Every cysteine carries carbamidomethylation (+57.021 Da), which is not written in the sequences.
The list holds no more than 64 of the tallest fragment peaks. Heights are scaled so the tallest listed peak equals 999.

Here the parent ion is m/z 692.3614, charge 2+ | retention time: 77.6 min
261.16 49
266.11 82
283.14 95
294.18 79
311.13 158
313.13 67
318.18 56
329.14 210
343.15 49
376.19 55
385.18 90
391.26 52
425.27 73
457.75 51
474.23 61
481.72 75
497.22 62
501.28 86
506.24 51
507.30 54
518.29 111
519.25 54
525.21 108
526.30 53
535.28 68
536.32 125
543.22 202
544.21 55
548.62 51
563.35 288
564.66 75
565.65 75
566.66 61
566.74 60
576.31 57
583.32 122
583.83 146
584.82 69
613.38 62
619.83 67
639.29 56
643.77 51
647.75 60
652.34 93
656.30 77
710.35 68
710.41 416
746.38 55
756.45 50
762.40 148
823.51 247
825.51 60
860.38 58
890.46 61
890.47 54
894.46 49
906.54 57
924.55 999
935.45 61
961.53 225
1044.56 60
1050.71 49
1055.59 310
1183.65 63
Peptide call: EAQMTIFGVLFK (confidence 99%)
Intensity explained: 52%
Backbone bonds with an ion: 7 of 11
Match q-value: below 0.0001
Neutral mass: 1382.708 Da
Residues the ladder does not order: E1-A2, G8-L10, F11-K12
Matched peaks:
- int IF, 261.16
- y2, 294.18
- b3-H2O, 311.13
- b3, 329.14
- int QMTI, 474.23
- b5-H2O, 543.22
- b5-NH3, 544.21
- y5, 563.35
- y10-H2O++, 583.32
- y10-NH3++, 583.83
- b6-H2O, 656.30
- y6, 710.41
- y7, 823.51
- b8-H2O, 860.38
- y8-H2O, 906.54
- y8, 924.55
- y9, 1055.59
- y10, 1183.65

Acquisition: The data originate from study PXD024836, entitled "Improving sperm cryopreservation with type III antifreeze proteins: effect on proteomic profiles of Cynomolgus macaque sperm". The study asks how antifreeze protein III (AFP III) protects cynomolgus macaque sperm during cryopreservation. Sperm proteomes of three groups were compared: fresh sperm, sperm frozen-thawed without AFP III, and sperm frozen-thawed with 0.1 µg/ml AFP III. Washed sperm were sonicated in lysis buffer, and protein was quantified by BCA and digested with trypsin. Peptides were separated on a 25 cm C18 column with a nanoElute UHPLC and analysed label-free on a timsTOF Pro in PASEF mode. Experimental condition: organism: Macaca fascicularis; material: sperm. Proteolytic enzyme: trypsin. Instrument: timsTOF Pro.